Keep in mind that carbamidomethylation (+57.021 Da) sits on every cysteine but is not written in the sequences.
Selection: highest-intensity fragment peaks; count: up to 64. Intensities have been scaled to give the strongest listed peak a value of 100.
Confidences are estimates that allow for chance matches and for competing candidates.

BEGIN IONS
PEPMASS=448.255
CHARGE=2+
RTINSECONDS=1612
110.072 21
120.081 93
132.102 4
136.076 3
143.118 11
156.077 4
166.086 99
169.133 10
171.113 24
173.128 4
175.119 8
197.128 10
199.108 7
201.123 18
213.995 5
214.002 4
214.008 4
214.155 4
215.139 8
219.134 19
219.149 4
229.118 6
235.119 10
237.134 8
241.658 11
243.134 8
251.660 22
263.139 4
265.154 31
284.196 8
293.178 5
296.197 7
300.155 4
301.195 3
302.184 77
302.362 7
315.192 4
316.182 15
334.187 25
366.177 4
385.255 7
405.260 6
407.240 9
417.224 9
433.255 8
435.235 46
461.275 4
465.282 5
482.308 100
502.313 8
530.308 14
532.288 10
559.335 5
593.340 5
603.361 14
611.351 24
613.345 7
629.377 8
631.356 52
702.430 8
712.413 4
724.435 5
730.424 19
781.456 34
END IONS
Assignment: TPVHPVVF
ID confidence: 0.95
Modifications: none
Chemical formula: C44H66N10O10
Calculated monoisotopic mass: 894.4963 Da
Matched intensity: 55%
Bonds covered: 5 of 7
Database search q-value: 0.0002
Protein match: DNA gyrase subunit B (gyrB, A0A378K0N5)
Termini: one end was not made by the enzyme
Peaks accounted for: 110.072 is immonium H, 120.081 is immonium F, 166.086 is y1, 169.133 is int. PV-CO, 171.113 is a2, 197.128 is int. PV, 199.108 is b2, 235.119 is int. HP, 237.134 is int. VH, 265.154 is y2, 296.197 is int. PVV, 316.182 is b6^2, 334.187 is int. PVH, 407.240 is a4, 417.224 is b4-H2O, 433.255 is int. VHPV, 435.235 is b4, 461.275 is y4, 530.308 is int. PVHPV, 532.288 is b5, 603.361 is a6, 613.345 is b6-H2O, 629.377 is int. PVHPVV, 631.356 is b6, 702.430 is a7, 712.413 is b7-H2O, 730.424 is b7

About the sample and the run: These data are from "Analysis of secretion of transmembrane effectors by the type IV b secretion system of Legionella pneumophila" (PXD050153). Sample species: Legionella pneumophila. Digestion protease: trypsin. Peptides were fragmented with HCD and the spectra were recorded on Q Exactive.